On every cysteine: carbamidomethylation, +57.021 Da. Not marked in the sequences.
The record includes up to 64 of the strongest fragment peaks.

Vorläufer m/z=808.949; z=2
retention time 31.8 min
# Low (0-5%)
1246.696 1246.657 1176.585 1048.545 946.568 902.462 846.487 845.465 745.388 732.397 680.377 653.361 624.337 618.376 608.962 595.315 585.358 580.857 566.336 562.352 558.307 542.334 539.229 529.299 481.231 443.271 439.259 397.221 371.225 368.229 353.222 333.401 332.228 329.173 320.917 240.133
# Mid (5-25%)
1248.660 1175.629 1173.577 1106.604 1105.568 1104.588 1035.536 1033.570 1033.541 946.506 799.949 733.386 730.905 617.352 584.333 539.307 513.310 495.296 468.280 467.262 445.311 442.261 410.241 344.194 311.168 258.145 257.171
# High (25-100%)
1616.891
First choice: GVTLAAASTLDGDLKGK (high, 99%)
Molecular formula: C69H121N19O25
Calculated monoisotopic mass: 1615.8781 Da
Intensity explained: 40%
Bond coverage: 12 of 16
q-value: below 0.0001
Source protein: Large ribosomal subunit protein uL18 (rplR, Q57CS4)
Organism: Brucella abortus
Fragment ions: 240.133: b(3)-H2O; 258.145: b(3); 332.228: y(3); 353.222: b(4)-H2O; 371.225: b(4); 442.261: b(5); 445.311: y(4); 495.296: b(6)-H2O; 513.310: b(6); 542.334: y(5)-H2O; 566.336: b(7)-H2O; 584.333: b(7); 617.352: y(6); 653.361: b(8)-H2O; 680.377: y(14)++; 730.905: y(15)++; 732.397: y(7); 799.949: p-H2O++; 845.465: y(8); 946.506: y(9); 1033.541: y(10); 1104.588: y(11); 1175.629: y(12); 1246.657: y(13)

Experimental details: Sample organism: Brucella abortus. Peptides were produced with trypsin as the protease. Instrument = timsTOF Pro.